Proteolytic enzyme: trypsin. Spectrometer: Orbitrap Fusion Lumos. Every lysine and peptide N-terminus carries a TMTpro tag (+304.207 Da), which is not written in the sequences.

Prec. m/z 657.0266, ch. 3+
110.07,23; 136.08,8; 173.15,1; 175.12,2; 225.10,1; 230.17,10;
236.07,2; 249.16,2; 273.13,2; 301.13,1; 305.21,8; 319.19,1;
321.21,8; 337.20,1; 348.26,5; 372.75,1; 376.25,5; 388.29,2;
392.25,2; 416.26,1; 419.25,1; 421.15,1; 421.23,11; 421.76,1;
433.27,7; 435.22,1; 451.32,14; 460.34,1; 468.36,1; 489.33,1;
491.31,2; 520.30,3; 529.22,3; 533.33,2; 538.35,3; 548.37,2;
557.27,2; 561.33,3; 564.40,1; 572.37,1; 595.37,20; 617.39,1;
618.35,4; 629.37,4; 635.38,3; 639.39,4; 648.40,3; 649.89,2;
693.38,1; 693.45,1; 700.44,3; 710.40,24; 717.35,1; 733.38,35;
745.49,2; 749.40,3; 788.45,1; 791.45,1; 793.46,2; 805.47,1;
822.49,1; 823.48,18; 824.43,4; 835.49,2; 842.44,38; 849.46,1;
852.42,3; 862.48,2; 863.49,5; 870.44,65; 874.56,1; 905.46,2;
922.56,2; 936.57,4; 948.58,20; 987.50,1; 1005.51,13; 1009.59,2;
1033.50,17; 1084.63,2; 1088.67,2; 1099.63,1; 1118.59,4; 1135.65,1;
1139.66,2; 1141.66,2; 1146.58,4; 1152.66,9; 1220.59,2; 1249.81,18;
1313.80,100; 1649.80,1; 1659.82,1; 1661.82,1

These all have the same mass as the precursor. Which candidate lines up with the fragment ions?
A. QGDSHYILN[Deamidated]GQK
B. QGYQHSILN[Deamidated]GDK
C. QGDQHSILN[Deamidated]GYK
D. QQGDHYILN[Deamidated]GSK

D, sequence QQGDHYILN[Deamidated]GSK.

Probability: 0.99
Fragment annotation: 870.44 b_5; 842.44 a_5; 733.38 b_4; 710.40 y_4; 110.07 immonium H; 595.37 y_3; 823.48 y_5; 1033.50 b_6; 451.32 y_1; 1005.51 a_6; 136.08 immonium Y; 305.21 whole tag; 433.27 b_1; 1118.59 a_7; 936.57 y_6; 1146.58 b_7; 618.35 b_3; 538.35 y_2; 852.42 b_5-H2O; 561.33 b_2; 273.13 internal HY-CO; 1099.63 y_7; 805.47 y_5-H2O; 301.13 internal HY